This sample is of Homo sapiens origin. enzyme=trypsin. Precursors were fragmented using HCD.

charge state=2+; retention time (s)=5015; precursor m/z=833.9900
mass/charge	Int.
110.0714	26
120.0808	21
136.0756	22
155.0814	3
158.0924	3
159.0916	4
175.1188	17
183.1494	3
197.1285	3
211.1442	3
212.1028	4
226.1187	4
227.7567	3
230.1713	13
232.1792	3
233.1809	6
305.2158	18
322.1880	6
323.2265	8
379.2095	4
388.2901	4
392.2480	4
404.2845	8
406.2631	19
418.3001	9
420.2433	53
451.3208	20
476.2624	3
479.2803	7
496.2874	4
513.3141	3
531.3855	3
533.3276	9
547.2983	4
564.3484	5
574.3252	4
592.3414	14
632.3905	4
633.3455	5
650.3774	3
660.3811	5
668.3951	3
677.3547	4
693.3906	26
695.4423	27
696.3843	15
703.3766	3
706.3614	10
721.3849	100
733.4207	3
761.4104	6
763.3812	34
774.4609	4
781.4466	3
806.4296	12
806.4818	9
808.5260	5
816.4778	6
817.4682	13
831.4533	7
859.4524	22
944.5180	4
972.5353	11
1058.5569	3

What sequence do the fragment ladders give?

The neutral mass of the precursor (m/z 833.9900, 2+) is 1665.965 Da.

With water plus a proton (19.018) as the starting point, the y ladder from the C-terminus reads:
y1 451.3208: +432.3030 = K(+304.21)
y3 695.4423: +244.1215 = possibly F + P, or L/I + M
y4 808.5260: +113.0837 = L/I
MH+ - last y ion: 858.45 = an open gap

From a start of one proton (1.007), the b ions read from the N-terminal end:
b1 420.2433: +419.2360 = D with the terminal +304.21
b2 533.3276: +113.0843 = L/I
b3 696.3843: +163.0567 = Y
b4 859.4524: +163.0681 = Y
b5 972.5353: +113.0829 = L/I
Mass difference, last b ion to MH+ minus H2O: 676.43 = an open gap

So far the sequence reads (tmtpro)-DLYYL{244.1215}K(tmtpro), with masses in place of the unread parts. I and L are not distinguished.

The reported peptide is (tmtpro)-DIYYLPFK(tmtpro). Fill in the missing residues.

The gap of 244.1215 is PF, calculated 244.121.
Its calculated mass is 1665.963 Da, and the precursor gives 1665.965.

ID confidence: 99%
Fragment ions:
420.2433 → b(1)
695.4423 → y(3)
136.0756 → imm. Y
859.4524 → b(4)
120.0808 → imm. F
451.3208 → y(1)
305.2158 → cleaved tag
696.3843 → b(3)
972.5353 → b(5)
533.3276 → b(2)
831.4533 → a(4)
808.5260 → y(4)
392.2480 → a(1)
668.3951 → a(3)